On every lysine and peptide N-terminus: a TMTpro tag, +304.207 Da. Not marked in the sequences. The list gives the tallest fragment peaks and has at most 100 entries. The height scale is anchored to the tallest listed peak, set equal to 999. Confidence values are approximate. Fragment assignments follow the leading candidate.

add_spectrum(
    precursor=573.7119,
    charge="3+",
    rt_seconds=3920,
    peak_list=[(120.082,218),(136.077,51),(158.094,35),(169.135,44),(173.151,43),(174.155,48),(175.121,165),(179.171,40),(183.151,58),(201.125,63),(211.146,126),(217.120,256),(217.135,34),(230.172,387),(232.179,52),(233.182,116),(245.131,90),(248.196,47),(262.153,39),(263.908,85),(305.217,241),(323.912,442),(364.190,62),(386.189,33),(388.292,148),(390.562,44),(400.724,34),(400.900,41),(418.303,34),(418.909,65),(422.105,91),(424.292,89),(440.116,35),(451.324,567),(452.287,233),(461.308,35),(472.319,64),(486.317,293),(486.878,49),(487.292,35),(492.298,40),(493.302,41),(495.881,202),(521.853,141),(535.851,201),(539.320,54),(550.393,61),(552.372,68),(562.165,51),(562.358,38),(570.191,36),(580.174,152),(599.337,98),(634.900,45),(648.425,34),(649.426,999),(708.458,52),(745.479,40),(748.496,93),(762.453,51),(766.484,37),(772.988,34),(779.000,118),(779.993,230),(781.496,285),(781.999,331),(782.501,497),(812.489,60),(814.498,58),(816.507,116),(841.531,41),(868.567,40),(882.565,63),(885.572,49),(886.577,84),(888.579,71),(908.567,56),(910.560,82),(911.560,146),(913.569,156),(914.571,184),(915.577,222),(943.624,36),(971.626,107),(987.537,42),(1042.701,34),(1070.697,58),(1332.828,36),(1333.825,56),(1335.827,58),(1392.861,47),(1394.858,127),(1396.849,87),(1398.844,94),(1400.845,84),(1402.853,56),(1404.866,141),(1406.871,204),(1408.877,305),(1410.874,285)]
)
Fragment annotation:
451.324: y1 +K
552.372: y2 +T
649.426: y3 +P
748.496: y4 +V
452.287: b1 +F
539.320: b2 +S
971.626: b3 +K
486.317: b3++
1070.697: b4 +V
535.851: b4++
634.900: b6++ +PT
424.292: a1
943.624: a3
1042.701: a4
120.082: immonium F
305.217: tag ion
Assignment: FSKVPTK - near certain, 98%
Modifications: only the fixed ones
Precursor mass error: +13.2 ppm
Explained intensity: 28%
Bond coverage: 6 of 6
Measured neutral mass: 1718.114 Da
Order taken from the database: none

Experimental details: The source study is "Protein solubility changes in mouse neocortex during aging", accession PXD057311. Biological source: Mus musculus. Experimental condition: run type: fraction series; material: neocortex; fraction: basic pH fraction 42. Protein digestion was performed with trypsin. Data were collected with HCD fragmentation on Orbitrap Exploris 480.